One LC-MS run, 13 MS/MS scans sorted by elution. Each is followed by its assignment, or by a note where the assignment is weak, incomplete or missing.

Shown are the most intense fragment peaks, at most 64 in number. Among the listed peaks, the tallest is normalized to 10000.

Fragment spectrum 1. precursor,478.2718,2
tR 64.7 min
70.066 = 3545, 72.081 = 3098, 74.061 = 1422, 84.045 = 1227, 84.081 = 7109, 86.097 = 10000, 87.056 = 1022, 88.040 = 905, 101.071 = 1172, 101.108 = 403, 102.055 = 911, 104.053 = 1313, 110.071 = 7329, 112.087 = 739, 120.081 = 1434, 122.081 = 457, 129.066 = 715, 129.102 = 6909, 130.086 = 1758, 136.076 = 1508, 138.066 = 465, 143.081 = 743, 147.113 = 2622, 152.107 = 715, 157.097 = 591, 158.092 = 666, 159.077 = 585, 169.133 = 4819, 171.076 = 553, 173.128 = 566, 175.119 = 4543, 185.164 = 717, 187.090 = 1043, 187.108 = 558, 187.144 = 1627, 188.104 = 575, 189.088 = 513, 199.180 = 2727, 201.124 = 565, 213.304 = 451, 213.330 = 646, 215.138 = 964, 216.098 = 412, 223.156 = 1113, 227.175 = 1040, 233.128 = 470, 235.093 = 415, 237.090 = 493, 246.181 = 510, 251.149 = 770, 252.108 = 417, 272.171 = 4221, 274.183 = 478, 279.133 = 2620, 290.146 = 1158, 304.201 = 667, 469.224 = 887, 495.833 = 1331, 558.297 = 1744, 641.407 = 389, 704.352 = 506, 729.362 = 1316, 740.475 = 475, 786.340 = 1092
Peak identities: 175.12 [y1] | 558.30 [y6] | 729.36 [y8] | 227.18 [b2] | 158.09 [y1-NH3] | 199.18 [a2] | 216.10 [internal SAG] | 70.07 [P immonium] | 86.10 [L/I immonium] | 87.06 [N immonium] | 112.09 [R-NH3 immonium]
First choice: ILGNPASAGR
How sure: 90%
Chemical formula: C40H70N14O13 | Cleavages seen: 3 of 9 | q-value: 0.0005 | Source protein: RIMS-binding protein 2 (RIMBP2, A0A2R8M5L9)

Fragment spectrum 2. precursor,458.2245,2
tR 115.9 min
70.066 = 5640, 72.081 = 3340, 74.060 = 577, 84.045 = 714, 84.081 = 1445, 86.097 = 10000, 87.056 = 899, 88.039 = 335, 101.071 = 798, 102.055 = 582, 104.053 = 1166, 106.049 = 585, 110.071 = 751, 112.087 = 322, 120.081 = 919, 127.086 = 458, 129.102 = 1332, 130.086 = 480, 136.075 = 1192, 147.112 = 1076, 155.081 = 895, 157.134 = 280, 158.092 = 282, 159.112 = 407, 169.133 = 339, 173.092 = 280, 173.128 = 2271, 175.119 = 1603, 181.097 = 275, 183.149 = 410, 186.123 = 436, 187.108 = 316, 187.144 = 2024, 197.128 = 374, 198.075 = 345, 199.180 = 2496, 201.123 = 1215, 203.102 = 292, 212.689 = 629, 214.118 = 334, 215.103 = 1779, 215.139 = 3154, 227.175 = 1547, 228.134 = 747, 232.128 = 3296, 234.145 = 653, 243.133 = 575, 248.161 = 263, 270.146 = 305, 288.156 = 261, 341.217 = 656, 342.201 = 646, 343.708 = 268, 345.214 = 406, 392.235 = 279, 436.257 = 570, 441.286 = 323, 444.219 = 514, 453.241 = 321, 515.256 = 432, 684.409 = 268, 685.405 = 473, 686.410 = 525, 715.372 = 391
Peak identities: 147.11 [y1] | 234.15 [y2] | 243.13 [b2] | 129.10 [y1-H2O] | 130.09 [y1-NH3] | 215.14 [a2] | 84.05 [E-H2O immonium] | 84.08 [K-NH3 immonium] | 86.10 [L/I immonium] | 102.06 [E immonium] | 120.08 [F immonium] | 136.08 [Y immonium]
First choice: LEEFYSK
How sure: 85%
Chemical formula: C43H62N8O14 | Cleavages seen: 3 of 6 | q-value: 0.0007 | Source protein: Dystonin (DST, F6XJZ9)

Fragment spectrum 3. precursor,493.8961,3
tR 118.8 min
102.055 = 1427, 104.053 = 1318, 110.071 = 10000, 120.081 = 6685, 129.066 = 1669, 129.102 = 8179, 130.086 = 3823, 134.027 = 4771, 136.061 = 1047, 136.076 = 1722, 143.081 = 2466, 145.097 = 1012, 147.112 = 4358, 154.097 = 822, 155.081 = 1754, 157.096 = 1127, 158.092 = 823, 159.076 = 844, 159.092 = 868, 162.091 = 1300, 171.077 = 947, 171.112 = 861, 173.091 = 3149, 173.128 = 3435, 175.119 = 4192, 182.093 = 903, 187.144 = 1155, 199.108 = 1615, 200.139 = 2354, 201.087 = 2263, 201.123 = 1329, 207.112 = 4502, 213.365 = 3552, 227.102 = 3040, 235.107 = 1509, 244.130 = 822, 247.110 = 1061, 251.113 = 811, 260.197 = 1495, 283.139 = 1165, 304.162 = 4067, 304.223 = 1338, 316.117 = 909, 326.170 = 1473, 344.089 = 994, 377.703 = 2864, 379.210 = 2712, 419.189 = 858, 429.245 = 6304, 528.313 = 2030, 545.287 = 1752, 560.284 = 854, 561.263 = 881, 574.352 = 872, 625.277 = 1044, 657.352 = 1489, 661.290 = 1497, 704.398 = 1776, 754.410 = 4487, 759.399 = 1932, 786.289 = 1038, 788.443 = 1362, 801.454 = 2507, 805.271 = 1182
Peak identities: 175.12 [y1] | 304.16 [y2] | 419.19 [y3] | 661.29 [y5] | 201.12 [b2] | 545.29 [b5] | 158.09 [y1-NH3] | 805.27 [y6-NH3] | 173.13 [a2] | 102.06 [E immonium]
First choice: SIKDTIC[Carboxymethyl]NQDER
How sure: 90%
Chemical formula: C58H98N18O25S | Cleavages seen: 6 of 11 | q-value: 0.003 | Source protein: Coronin (CORO1C, F6VNZ9)

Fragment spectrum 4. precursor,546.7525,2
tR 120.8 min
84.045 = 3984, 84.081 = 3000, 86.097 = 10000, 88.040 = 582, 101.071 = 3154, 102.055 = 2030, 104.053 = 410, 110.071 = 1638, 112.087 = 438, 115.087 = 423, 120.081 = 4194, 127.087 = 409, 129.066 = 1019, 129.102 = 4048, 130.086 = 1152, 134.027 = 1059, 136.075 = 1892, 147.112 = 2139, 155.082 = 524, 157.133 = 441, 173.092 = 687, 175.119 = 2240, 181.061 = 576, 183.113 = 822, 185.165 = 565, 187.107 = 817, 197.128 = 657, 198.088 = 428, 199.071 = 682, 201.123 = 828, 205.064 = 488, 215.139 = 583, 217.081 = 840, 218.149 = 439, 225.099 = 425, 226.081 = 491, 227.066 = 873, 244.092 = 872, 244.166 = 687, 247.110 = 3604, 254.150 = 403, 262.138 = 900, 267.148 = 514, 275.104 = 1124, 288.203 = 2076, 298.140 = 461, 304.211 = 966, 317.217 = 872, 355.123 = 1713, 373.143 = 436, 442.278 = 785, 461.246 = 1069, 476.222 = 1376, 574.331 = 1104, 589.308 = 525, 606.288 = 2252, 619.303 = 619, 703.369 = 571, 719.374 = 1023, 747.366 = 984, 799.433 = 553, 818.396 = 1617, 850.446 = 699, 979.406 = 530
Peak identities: 175.12 [y1] | 288.20 [y2] | 619.30 [y5] | 747.37 [y7] | 818.40 [y8] | 979.41 [y9] | 275.10 [b2] | 247.11 [a2] | 84.05 [E-H2O immonium] | 86.10 [L/I immonium] | 88.04 [D immonium] | 102.06 [E immonium] | 112.09 [R-NH3 immonium]
First choice: LC[Carboxymethyl]AGASEDIR
How sure: 99%
Chemical formula: C43H73N13O18S | Cleavages seen: 6 of 9 | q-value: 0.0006

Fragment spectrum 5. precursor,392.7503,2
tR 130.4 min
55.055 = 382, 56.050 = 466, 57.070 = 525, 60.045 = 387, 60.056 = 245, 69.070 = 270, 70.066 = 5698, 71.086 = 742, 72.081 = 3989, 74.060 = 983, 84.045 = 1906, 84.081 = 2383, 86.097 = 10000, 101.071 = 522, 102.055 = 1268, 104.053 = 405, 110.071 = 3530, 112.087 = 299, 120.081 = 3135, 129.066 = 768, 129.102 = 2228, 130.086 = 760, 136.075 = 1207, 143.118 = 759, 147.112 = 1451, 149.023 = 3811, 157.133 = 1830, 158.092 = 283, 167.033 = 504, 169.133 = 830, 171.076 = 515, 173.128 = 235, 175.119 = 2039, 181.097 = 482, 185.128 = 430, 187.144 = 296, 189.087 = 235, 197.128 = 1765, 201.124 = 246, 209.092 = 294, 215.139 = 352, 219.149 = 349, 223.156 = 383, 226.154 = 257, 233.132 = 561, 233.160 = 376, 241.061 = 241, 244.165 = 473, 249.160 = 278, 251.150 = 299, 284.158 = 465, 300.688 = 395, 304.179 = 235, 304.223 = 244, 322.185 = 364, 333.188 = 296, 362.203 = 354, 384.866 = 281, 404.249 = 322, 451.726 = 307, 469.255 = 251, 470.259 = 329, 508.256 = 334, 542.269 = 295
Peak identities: 147.11 [y1] | 404.25 [y4] | 300.69 [y6^2] | 185.13 [b2] | 129.10 [y1-H2O] | 130.09 [y1-NH3] | 157.13 [a2] | 60.05 [S immonium] | 70.07 [P immonium] | 72.08 [V immonium] | 84.08 [K-NH3 immonium] | 86.10 [L/I immonium]
First choice: AIPVLSGK
How sure: 75%

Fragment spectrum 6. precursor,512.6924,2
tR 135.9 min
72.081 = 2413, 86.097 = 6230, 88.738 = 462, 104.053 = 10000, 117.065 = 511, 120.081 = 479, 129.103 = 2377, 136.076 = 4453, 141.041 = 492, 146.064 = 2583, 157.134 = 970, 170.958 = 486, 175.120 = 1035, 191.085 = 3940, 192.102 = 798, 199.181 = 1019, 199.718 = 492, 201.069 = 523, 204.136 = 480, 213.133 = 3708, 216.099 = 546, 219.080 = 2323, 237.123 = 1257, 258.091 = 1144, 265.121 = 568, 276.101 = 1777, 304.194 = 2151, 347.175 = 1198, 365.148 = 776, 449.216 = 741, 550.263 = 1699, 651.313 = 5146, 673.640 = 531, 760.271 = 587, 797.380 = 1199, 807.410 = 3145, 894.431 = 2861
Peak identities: 204.14 [y2] | 365.15 [y3] | 760.27 [y6] | 265.12 [b2] | 129.10 [y1-H2O] | 237.12 [a2] | 120.08 [F immonium] | 136.08 [Y immonium]
First choice: YTC[Carboxymethyl]SFC[Carboxymethyl]GK
How sure: 90%
Chemical formula: C43H61N9O16S2 | Cleavages seen: 3 of 7 | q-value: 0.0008

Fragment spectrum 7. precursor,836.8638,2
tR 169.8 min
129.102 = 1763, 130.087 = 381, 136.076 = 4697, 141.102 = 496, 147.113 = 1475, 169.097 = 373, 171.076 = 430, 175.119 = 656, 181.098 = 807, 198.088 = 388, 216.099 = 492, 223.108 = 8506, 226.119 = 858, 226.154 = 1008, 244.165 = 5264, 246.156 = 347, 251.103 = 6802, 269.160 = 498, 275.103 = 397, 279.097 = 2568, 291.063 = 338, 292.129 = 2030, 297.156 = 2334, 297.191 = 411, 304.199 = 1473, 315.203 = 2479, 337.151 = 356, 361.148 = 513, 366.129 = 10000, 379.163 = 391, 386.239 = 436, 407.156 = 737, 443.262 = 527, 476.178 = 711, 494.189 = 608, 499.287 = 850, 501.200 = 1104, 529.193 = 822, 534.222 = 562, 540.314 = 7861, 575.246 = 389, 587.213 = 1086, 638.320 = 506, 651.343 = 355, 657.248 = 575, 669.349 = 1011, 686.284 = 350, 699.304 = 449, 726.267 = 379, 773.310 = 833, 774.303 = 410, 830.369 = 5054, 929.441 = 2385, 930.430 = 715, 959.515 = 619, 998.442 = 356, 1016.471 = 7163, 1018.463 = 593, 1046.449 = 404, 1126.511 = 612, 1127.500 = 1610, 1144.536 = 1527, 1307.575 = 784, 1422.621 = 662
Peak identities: 147.11 [y1] | 244.17 [y2] | 315.20 [y3] | 386.24 [y4] | 443.26 [y5] | 540.31 [y6] | 830.37 [y8] | 929.44 [y9] | 1016.47 [y10] | 1144.54 [y11] | 1422.62 [y13] | 251.10 [b2] | 366.13 [b3] | 529.19 [b4] | 657.25 [b5] | 129.10 [y1-H2O] | 130.09 [y1-NH3] | 226.15 [y2-H2O] | 297.19 [y3-H2O] | 651.34 [y7-H2O] | 1126.51 [y11-H2O] | 1127.50 [y11-NH3] | 726.27 [b6-H2O] | 223.11 [a2] | 501.20 [a4] | 141.10 [internal AP-CO] | 169.10 [internal AP] | 198.09 [internal QS-H2O] | 216.10 [internal QS] | 226.12 [internal PGA] | 279.10 [internal YD] | 291.06 [internal C[Carboxymethyl]E] | 292.13 [internal YQ] | 297.16 [internal PGAA] | 361.15 [internal YQS-H2O] | 379.16 [internal YQS] | 407.16 [internal DYQ] | 476.18 [internal QSVC[Carboxymethyl]] | 494.19 [internal DYQS] | 136.08 [Y immonium]
First choice: SYDYQSVC[Carboxymethyl]EPGAAPK
How sure: 99%
Chemical formula: C72H105N17O27S | Cleavages seen: 12 of 14 | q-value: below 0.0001 | Source protein: Calcium voltage-gated channel auxiliary subunit alpha2delta 1 (CACNA2D1, A0A8J8XG50)

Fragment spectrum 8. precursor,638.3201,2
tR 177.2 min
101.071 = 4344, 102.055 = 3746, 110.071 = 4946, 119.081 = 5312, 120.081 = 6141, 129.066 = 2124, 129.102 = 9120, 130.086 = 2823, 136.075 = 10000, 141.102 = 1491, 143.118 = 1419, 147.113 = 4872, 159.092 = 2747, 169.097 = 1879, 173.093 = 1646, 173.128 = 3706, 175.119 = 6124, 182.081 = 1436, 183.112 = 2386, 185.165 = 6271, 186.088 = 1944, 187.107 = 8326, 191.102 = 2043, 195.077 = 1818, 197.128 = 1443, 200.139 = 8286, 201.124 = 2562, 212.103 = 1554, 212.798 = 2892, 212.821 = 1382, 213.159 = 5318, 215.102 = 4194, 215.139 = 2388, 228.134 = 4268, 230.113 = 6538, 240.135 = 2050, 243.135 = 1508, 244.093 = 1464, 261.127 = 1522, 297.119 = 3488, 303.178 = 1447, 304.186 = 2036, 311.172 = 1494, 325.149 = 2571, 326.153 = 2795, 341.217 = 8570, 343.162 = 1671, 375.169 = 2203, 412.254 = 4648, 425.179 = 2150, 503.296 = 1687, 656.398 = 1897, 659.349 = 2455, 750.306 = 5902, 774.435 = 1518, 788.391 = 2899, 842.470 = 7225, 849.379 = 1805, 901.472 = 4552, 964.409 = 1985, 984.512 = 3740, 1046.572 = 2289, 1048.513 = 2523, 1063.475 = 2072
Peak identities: 175.12 [y1] | 303.18 [y3] | 659.35 [y6] | 788.39 [y7] | 901.47 [y8] | 1048.51 [y9] | 228.13 [b2] | 375.17 [b3] | 984.51 [y9-CH4SO] | 311.17 [b3-CH4SO] | 200.14 [a2] | 101.07 [Q immonium] | 102.06 [E immonium]
First choice: NIM[Oxidation]LEQDIAGR
How sure: 99%
Chemical formula: C52H90N16O19S | Cleavages seen: 6 of 10 | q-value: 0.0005 | Source protein: Dystonin (DST, F6XJZ9)

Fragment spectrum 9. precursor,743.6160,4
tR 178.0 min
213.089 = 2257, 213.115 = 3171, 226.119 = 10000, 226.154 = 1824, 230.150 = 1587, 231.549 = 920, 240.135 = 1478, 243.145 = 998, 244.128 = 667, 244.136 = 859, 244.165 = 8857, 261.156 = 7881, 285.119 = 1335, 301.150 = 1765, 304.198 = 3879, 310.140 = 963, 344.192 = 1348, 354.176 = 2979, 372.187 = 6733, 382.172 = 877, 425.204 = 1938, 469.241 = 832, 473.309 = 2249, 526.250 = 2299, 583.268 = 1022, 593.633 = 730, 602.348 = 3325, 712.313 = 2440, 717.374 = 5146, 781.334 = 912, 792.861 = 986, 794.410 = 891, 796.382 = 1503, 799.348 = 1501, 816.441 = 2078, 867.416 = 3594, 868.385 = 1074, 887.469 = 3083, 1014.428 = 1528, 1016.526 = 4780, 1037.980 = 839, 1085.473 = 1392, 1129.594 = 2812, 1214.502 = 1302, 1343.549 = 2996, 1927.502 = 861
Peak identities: 244.17 [y2] | 473.31 [y4] | 602.35 [y5] | 717.37 [y6] | 816.44 [y7] | 887.47 [y8] | 1016.53 [y9] | 1129.59 [y10] | 867.42 [y24^3] | 244.13 [b3] | 372.19 [b4] | 469.24 [b5] | 796.38 [b8] | 226.15 [y2-H2O] | 226.12 [b3-H2O] | 354.18 [b4-H2O] | 344.19 [a4] | 230.15 [internal TK] | 301.15 [internal TAQ] | 425.20 [internal PPTE] | 526.25 [internal PPTET] | 583.27 [internal PPTETG]
First choice: ATAQPPTETGESSQAEEKIEAVDETKPK
How sure: 90%
Chemical formula: C124H203N33O51 | Cleavages seen: 12 of 27 | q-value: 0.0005 | Source protein: Neuromodulin (GAP43, F6YK85)

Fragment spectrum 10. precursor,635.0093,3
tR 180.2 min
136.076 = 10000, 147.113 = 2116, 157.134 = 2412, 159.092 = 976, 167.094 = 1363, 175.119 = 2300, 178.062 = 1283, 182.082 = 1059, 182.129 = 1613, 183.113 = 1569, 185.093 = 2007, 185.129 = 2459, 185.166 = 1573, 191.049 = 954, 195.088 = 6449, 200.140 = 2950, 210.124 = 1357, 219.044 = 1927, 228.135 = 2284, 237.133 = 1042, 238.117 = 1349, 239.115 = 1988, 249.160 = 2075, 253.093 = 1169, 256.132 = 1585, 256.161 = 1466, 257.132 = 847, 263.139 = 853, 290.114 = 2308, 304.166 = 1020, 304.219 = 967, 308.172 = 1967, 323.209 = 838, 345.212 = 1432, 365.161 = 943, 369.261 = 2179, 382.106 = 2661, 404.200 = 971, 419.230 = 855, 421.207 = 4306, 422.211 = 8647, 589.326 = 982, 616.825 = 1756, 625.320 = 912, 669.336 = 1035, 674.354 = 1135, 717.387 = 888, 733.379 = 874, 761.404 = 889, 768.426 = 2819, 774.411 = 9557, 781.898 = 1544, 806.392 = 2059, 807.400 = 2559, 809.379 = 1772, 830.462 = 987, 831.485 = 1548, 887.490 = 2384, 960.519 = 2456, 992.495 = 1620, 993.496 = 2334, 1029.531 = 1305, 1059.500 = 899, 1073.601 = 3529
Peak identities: 147.11 [y1] | 345.21 [y3] | 768.43 [y7] | 733.38 [y14^2] | 781.90 [y15^2] | 228.14 [b2] | 887.49 [b9] | 616.83 [b12^2] | 210.12 [b2-H2O] | 323.21 [b3-H2O] | 200.14 [a2]
First choice: QVLPPGTGHFTPPQTPTK
How sure: 90%
Chemical formula: C87H135N23O25 | Cleavages seen: 8 of 17 | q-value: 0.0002 | Source protein: Caskin-1 (CASKIN1, F7E897)

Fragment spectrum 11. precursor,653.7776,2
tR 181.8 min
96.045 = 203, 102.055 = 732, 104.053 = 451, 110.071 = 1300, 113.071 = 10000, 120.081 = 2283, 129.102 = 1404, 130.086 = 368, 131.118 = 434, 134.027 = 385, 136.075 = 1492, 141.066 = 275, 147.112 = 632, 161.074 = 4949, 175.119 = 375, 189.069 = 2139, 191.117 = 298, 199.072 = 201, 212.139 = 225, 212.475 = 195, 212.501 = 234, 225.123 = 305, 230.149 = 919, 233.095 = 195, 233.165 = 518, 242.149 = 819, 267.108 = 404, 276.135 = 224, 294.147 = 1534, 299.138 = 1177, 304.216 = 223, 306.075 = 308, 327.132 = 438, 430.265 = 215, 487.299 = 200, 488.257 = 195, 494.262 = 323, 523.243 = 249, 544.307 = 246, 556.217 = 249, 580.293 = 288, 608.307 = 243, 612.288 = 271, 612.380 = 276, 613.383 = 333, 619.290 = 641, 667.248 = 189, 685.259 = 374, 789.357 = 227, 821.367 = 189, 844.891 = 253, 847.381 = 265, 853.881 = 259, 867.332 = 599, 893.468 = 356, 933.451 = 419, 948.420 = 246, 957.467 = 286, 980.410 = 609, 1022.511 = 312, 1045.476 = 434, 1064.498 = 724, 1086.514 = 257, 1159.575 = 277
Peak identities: 175.12 [y1] | 619.29 [y5] | 867.33 [y7] | 980.41 [y8] | 327.13 [b2] | 299.14 [a2] | 102.06 [E immonium] | 104.05 [M immonium] | 136.08 [Y immonium]
First choice: YYLSC[Carboxymethyl]PMESR
How sure: 90%
Chemical formula: C56H83N13O19S2 | Cleavages seen: 4 of 9 | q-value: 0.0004 | Source protein: Semaphorin-7A (SEMA7A, U3NLN1)

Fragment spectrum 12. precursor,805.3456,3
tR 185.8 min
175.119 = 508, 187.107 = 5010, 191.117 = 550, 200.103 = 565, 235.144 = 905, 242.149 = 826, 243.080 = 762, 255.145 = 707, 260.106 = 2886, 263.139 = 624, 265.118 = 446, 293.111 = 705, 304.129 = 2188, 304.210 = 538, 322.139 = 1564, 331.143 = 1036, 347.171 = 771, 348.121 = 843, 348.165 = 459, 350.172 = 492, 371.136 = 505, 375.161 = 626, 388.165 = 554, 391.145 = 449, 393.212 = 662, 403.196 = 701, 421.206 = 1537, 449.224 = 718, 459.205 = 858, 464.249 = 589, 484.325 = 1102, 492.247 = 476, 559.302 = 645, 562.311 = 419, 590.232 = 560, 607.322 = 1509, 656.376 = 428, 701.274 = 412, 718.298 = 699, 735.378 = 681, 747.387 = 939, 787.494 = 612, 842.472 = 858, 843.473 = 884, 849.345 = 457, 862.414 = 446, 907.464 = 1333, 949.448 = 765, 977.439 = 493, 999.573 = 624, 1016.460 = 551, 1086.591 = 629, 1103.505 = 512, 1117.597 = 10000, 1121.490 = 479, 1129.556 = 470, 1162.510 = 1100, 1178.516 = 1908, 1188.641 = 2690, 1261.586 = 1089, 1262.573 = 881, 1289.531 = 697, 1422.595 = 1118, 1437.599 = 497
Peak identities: 255.15 [y2] | 449.22 [y4] | 562.31 [y5] | 747.39 [y8] | 862.41 [y9] | 949.45 [y10] | 1121.49 [y12] | 1178.52 [y13] | 1437.60 [y15] | 260.11 [b2] | 331.14 [b3] | 459.21 [b4] | 718.30 [b6] | 849.35 [b7] | 243.08 [b2-NH3] | 701.27 [b6-NH3] | 242.15 [internal GAL] | 388.17 [internal QMQ] | 391.15 [internal MQM]
First choice: MQAQMQMQMQGGDSDGGALGHHV
How sure: 99%
Chemical formula: C95H152N32O34S4 | Cleavages seen: 14 of 22 | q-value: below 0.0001

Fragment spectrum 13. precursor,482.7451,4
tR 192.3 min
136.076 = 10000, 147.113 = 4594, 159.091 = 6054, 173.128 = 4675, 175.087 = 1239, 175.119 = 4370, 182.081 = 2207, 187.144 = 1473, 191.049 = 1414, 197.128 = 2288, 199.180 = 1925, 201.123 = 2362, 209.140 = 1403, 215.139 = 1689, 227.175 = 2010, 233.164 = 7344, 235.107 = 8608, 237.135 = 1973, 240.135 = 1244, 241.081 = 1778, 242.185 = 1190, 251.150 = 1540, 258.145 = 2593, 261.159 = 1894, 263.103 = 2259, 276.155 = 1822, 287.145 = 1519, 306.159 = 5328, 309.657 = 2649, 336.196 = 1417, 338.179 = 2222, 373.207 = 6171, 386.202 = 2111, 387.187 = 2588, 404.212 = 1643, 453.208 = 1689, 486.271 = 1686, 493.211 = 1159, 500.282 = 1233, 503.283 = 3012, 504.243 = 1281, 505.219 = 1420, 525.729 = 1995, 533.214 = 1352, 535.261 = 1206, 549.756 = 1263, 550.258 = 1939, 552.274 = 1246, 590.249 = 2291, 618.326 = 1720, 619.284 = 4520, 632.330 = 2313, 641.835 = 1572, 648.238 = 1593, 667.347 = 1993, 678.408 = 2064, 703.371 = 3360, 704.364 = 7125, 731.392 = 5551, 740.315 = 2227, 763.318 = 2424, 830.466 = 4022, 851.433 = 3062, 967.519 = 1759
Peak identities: 147.11 [y1] | 276.16 [y2] | 404.21 [y3] | 503.28 [y4] | 632.33 [y5] | 731.39 [y6] | 830.47 [y7] | 967.52 [y8] | 641.84 [y11^2] | 242.19 [b2] | 549.76 [b9^2] | 258.15 [y2-H2O] | 386.20 [y3-H2O] | 387.19 [y3-NH3] | 338.18 [internal SIH] | 453.21 [internal DSIH] | 533.21 [internal KGC[Carboxymethyl]W] | 159.09 [W immonium]
First choice: IKGC[Carboxymethyl]WDSIHVVEVQEK
How sure: 99%
Chemical formula: C85H134N22O27S | Cleavages seen: 10 of 15 | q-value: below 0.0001

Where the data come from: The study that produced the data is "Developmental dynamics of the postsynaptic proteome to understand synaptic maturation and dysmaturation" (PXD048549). Species in the dataset: Callithrix jacchus and Mus musculus. Recorded for this sample: health: normal; time: adult; extract: postsynaptic density fraction. The enzyme used for digestion was trypsin. The fragmentation method was HCD, and the measurements were made on Q Exactive HF-X.